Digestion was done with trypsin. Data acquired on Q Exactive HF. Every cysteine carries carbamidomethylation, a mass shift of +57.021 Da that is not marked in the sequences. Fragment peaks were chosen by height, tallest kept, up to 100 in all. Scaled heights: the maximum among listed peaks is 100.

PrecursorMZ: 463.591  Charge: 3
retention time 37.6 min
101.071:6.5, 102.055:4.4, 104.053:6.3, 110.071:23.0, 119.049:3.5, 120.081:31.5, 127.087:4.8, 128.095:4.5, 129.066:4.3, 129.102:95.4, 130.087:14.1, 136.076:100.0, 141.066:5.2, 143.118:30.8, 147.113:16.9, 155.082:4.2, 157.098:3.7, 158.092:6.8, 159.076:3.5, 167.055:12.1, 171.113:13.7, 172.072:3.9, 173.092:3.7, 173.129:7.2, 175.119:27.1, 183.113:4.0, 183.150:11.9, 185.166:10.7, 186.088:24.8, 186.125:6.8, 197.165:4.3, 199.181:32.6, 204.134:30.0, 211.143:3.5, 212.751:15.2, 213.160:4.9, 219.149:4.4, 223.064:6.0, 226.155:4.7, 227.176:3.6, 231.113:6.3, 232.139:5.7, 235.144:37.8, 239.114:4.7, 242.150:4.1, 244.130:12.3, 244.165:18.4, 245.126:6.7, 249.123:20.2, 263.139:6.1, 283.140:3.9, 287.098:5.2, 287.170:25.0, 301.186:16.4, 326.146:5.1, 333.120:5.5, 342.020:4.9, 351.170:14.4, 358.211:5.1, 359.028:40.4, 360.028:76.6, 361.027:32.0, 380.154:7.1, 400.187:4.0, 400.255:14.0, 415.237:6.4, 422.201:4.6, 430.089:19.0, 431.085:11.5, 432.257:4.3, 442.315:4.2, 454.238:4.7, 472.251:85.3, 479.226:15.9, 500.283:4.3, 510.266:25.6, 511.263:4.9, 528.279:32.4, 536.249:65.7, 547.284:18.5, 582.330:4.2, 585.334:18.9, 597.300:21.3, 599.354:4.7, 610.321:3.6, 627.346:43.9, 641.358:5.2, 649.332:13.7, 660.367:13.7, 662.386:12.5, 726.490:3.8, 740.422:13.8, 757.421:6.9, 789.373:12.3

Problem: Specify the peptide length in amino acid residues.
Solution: 14 amino acid residues.

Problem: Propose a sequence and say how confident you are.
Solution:
1) GNDKLVILGGAM[+15.9949]GK, probability 0.99

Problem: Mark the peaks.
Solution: [(129.102, "y1-H2O+"), (472.251, "y6-CH4SO+"), (536.249, "y6+"), (627.346, "b6+"), (528.279, "b5+"), (204.134, "y2+"), (510.266, "b5-H2O+"), (287.170, "y3-CH4SO+"), (186.088, "GGA internal"), (585.334, "y7-CH4SO+"), (147.113, "y1+"), (479.226, "y5+"), (351.170, "y3+"), (130.087, "y1-NH3+"), (740.422, "b7+"), (649.332, "y7+"), (186.125, "y2-H2O+"), (104.053, "imm M"), (333.120, "GGAM[+15.9949] internal"), (287.098, "b3+"), (599.354, "a6+"), (422.201, "y4+"), (500.283, "a5+"), (172.072, "b2+"), (610.321, "b6-NH3+")]

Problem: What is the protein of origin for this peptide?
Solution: Large ribosomal subunit protein uL10 (rplJ, A0A1I7NCZ9, Hyphomicrobium facile), residues 99 to 112.

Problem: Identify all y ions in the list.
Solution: y1, y2, y3, y4, y5, y6 and y7.

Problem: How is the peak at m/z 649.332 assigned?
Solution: Peak at m/z 649.332, assigned y7+: the last 7 residues (LGGAMGK), charge 1+.